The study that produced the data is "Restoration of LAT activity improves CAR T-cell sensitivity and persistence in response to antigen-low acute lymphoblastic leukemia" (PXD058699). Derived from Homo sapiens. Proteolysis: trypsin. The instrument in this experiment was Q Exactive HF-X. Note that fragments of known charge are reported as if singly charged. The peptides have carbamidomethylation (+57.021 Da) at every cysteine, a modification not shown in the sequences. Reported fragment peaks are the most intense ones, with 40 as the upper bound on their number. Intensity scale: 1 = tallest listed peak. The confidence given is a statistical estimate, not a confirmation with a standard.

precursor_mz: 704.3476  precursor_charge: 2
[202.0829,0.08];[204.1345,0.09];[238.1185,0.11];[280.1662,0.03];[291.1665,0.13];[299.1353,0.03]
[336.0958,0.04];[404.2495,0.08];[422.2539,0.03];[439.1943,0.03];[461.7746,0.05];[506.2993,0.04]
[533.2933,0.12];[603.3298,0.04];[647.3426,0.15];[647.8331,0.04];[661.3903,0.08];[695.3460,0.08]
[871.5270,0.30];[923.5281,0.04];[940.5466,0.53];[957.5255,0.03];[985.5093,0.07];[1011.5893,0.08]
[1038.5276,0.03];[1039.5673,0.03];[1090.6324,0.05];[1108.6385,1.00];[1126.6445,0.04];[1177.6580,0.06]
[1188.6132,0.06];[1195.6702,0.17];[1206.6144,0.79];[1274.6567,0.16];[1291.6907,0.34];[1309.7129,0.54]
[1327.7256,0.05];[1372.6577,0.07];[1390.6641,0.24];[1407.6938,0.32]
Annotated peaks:
204.1345  y2 +GK
291.1665  y3 +S
404.2495  y4 +L
533.2933  y5 +E
661.3903  y6 +K
871.5270  y8 +PL
1038.5276  y9 +S(+79.97)
1206.6144  y11 +PA
202.0829  b2 +NS
299.1353  b3 +P
940.5466  y9-H3PO4
1011.5893  y10-H3PO4
506.2993  y10-H3PO4++
1108.6385  y11-H3PO4
1188.6132  y11-H2O
1195.6702  y12-H3PO4
439.1943  b5-H3PO4
695.3460  precursor-H2O++
1407.6938  precursor
336.0958  internal PAS(+79.97)
Peptide matches:
- NSPAS(+79.97)PLKELSGK (very strong)
Calculated mass: 1406.6807 Da
Bonds covered: 9 of 12
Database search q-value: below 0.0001
Species: Homo sapiens
Precursor neutral mass: 1406.681 Da
Residues whose order the peaks leave open: N1-S2, P6-L7, G12-K13